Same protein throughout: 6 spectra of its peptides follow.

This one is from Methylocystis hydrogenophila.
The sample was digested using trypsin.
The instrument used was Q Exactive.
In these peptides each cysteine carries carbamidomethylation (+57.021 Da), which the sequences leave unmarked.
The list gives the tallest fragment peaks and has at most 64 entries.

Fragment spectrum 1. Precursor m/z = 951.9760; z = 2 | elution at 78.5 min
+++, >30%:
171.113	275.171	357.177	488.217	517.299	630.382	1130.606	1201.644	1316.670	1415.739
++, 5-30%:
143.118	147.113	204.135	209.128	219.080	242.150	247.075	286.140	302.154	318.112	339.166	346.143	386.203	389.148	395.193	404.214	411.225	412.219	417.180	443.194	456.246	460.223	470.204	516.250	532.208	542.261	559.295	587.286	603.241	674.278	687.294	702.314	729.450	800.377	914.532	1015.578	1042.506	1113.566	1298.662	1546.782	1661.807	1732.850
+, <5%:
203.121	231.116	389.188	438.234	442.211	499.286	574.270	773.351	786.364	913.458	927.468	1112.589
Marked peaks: y(1) = 147.11 | y(2) = 204.14 | y(3) = 275.17 | y(4) = 404.21 | y(5) = 517.30 | y(6) = 630.38 | y(7) = 729.45 | y(9) = 914.53 | y(10) = 1015.58 | y(11) = 1130.61 | y(12) = 1201.64 | y(13) = 1316.67 | y(14) = 1415.74 | y(15) = 1546.78 | y(16) = 1661.81 | y(17) = 1732.85 | b(2) = 171.11 | b(3) = 242.15 | b(4) = 357.18 | b(5) = 488.22 | b(6) = 587.29 | b(7) = 702.31 | b(8) = 773.35 | y(4)-H2O = 386.20 | y(5)-H2O = 499.29 | y(11)-H2O = 1112.59 | y(13)-H2O = 1298.66 | b(4)-H2O = 339.17 | b(5)-H2O = 470.20 | a(2) = 143.12 | a(5) = 460.22 | a(6) = 559.30 | internal MV-CO = 203.12 | internal DM-CO = 219.08 | internal MV = 231.12 | internal DM = 247.08 | internal VAD = 286.14 | internal ADM = 318.11 | internal DMV = 346.14 | internal VADM = 417.18
Top candidate: AVADMVDADTGQVILEAGK
Estimated confidence: high
Also possible: none found

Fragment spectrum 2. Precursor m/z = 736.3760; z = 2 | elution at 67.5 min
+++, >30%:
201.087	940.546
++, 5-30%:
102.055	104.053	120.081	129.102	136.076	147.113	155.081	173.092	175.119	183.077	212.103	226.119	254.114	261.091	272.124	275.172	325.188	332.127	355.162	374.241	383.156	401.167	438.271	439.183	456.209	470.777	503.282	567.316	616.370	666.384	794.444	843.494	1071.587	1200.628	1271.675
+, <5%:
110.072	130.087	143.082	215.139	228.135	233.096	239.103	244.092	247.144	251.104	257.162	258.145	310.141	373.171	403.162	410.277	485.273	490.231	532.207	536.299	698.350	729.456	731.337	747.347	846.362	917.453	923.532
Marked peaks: y(1) = 147.11 | y(2) = 275.17 | y(3) = 374.24 | y(4) = 503.28 | y(5) = 616.37 | y(6) = 729.46 | y(7) = 843.49 | y(8) = 940.55 | y(8)(2+) = 470.78 | y(9) = 1071.59 | y(9)(2+) = 536.30 | y(10) = 1200.63 | y(11) = 1271.68 | b(2) = 201.09 | b(3) = 272.12 | b(4) = 401.17 | b(5) = 532.21 | y(1)-H2O = 129.10 | y(1)-NH3 = 130.09 | y(2)-H2O = 257.16 | y(2)-NH3 = 258.15 | y(4)-H2O = 485.27 | b(2)-H2O = 183.08 | b(3)-H2O = 254.11 | b(4)-H2O = 383.16 | a(1) = 102.06 | a(2) = 173.09 | a(4) = 373.17 | internal AA = 143.08 | internal PN = 212.10 | internal NL = 228.14 | internal EM-CO = 233.10 | internal EM = 261.09 | internal PNL = 325.19 | internal AEM = 332.13 | internal AAEM = 403.16 | internal PNLI = 438.27 | internal PNLIE = 567.32 | internal PNLIEV = 666.38 | imm. M = 104.05
Top candidate: EAAEMPNLIEVQK
Estimated confidence: high
Also possible: none found

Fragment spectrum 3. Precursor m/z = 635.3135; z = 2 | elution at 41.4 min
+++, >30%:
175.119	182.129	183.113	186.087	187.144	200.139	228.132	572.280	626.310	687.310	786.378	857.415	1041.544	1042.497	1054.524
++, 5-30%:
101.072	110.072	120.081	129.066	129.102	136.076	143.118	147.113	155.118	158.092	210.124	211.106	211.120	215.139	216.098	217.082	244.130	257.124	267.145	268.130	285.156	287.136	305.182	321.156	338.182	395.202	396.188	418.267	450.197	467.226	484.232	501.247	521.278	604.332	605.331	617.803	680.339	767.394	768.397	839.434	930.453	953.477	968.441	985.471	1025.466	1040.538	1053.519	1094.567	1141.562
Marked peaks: y(1) = 175.12 | y(2) = 338.18 | y(3) = 501.25 | y(4) = 572.28 | y(5) = 687.31 | y(6) = 786.38 | y(7) = 857.42 | y(8) = 985.47 | y(9) = 1042.50 | y(10) = 1141.56 | b(2) = 228.13 | b(3) = 285.16 | y(1)-NH3 = 158.09 | y(2)-NH3 = 321.16 | y(8)-NH3 = 968.44 | y(8)-H2O(2+) = 484.23 | y(9)-NH3 = 1025.47 | b(2)-H2O = 210.12 | b(2)-NH3 = 211.11 | b(3)-H2O = 267.15 | b(3)-NH3 = 268.13 | b(4)-H2O = 395.20 | b(4)-NH3 = 396.19 | b(5)-NH3 = 467.23 | b(7)-H2O = 680.34 | a(1) = 101.07 | a(2) = 200.14 | precursor-H2O(2+) = 626.31 | internal GQ = 186.09 | internal GQA = 257.12 | imm. Y = 136.08
Top candidate: QVGQAVDAYYR
Estimated confidence: high
Also possible: none found

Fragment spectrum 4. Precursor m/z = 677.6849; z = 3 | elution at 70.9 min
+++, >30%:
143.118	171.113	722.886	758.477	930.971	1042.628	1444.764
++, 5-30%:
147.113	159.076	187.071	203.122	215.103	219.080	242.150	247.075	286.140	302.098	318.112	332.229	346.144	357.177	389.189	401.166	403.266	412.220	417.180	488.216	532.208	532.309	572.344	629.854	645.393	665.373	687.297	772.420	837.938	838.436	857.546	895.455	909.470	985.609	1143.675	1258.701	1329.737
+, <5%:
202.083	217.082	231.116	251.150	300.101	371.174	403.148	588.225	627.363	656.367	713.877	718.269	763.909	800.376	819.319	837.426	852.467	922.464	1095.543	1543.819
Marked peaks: y(1) = 147.11 | y(3) = 332.23 | y(4) = 403.27 | y(5) = 532.31 | y(6) = 645.39 | y(7) = 758.48 | y(8) = 857.55 | y(9) = 985.61 | y(10) = 1042.63 | y(11) = 1143.68 | y(11)(2+) = 572.34 | y(12) = 1258.70 | y(12)(2+) = 629.85 | y(13) = 1329.74 | y(13)(2+) = 665.37 | y(14) = 1444.76 | y(14)(2+) = 722.89 | y(15) = 1543.82 | y(15)(2+) = 772.42 | y(16)(2+) = 837.94 | y(17)(2+) = 895.46 | y(18)(2+) = 930.97 | b(2) = 171.11 | b(3) = 242.15 | b(4) = 357.18 | b(5) = 488.22 | y(13)-H2O(2+) = 656.37 | y(14)-H2O(2+) = 713.88 | y(15)-NH3(2+) = 763.91 | y(18)-NH3(2+) = 922.46 | a(2) = 143.12 | internal TG = 159.08 | internal AD = 187.07 | internal MV-CO = 203.12 | internal VD = 215.10 | internal DT = 217.08 | internal DM-CO = 219.08 | internal MV = 231.12 | internal DM = 247.08 | internal VAD = 286.14 | internal DAD = 302.10 | internal ADM = 318.11 | internal DMV = 346.14 | internal VDAD = 401.17 | internal DADT = 403.15 | internal VADM = 417.18 | y(16)(2+)+i = 838.44
Top candidate: AVADMVDADTGQVILEAGKK
Estimated confidence: high
Also possible: none found

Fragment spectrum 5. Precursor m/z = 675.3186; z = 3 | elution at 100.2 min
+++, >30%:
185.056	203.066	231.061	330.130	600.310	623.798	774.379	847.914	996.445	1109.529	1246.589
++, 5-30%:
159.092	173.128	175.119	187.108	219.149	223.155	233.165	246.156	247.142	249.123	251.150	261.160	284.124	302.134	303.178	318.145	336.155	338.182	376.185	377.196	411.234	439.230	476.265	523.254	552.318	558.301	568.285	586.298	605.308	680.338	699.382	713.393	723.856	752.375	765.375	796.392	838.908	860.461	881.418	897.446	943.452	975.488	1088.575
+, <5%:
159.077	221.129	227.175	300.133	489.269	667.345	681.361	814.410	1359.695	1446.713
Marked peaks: y(1) = 175.12 | y(2) = 246.16 | y(3) = 377.20 | y(4) = 476.27 | y(5) = 605.31 | y(6) = 752.38 | y(7) = 881.42 | y(8) = 996.45 | y(9) = 1109.53 | y(10) = 1246.59 | y(10)(2+) = 623.80 | y(11)(2+) = 680.34 | y(12) = 1446.71 | y(12)(2+) = 723.86 | y(13)(2+) = 774.38 | y(14)(2+) = 847.91 | y(15)(2+) = 897.45 | b(2) = 231.06 | b(3) = 330.13 | y(13)-H2O(2+) = 765.38 | y(14)-H2O(2+) = 838.91 | a(2) = 203.07 | a(3) = 302.13 | internal VF-CO = 219.15 | internal FT-CO = 221.13 | internal IH-CO = 223.16 | internal VF = 247.14 | internal FT = 249.12 | internal IH = 251.15 | internal FTS-H2O = 318.15 | internal FTS = 336.16 | internal SIH = 338.18 | internal FEV = 376.19 | internal TSIH = 439.23
Top candidate: DDVFTSIHIDEFEVMAR
Estimated confidence: high
Also possible: none found

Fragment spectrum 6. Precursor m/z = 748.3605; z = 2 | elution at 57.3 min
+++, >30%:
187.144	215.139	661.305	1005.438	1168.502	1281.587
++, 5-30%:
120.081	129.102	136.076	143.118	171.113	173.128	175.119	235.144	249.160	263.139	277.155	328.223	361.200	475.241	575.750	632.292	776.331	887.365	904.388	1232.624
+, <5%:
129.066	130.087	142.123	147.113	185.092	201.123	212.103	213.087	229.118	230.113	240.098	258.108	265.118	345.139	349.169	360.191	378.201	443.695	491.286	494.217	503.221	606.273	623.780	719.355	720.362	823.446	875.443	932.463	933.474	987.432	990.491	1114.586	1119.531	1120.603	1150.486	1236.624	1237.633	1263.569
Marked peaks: y(1) = 175.12 | y(2) = 361.20 | y(3) = 475.24 | y(5) = 661.31 | y(6) = 776.33 | y(7) = 904.39 | y(8) = 1005.44 | y(8)(2+) = 503.22 | y(9) = 1168.50 | y(10) = 1281.59 | b(2) = 215.14 | b(3) = 328.22 | b(4) = 491.29 | y(7)-NH3 = 887.37 | y(7)-H2O(2+) = 443.70 | y(8)-H2O = 987.43 | y(8)-H2O(2+) = 494.22 | y(9)-H2O = 1150.49 | y(9)-H2O(2+) = 575.75 | y(10)-H2O = 1263.57 | y(10)-H2O(2+) = 632.29 | a(2) = 187.14 | internal TQ-H2O = 212.10 | internal TQ = 230.11 | internal LY-CO = 249.16 | internal YT = 265.12 | internal LY = 277.16 | internal TQD = 345.14 | internal LYT-H2O = 360.19 | internal LYT = 378.20 | imm. Y = 136.08
Top candidate: TILYTQDGENWR
Estimated confidence: high
Also possible: none found

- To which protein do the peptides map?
  DNA-directed RNA polymerase subunit beta (rpoB, A0ABX6EIZ4, Methylocystis rosea).

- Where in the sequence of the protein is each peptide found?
  EAAEMPNLIEVQK (24-36), TILYTQDGENWR (237-248), AVADMVDADTGQVILEAGK (261-279), AVADMVDADTGQVILEAGKK (261-280), DDVFTSIHIDEFEVMAR (836-852), QVGQAVDAYYR (1151-1161).

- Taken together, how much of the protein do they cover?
  Coverage by residue: 73 of 1378 (5%).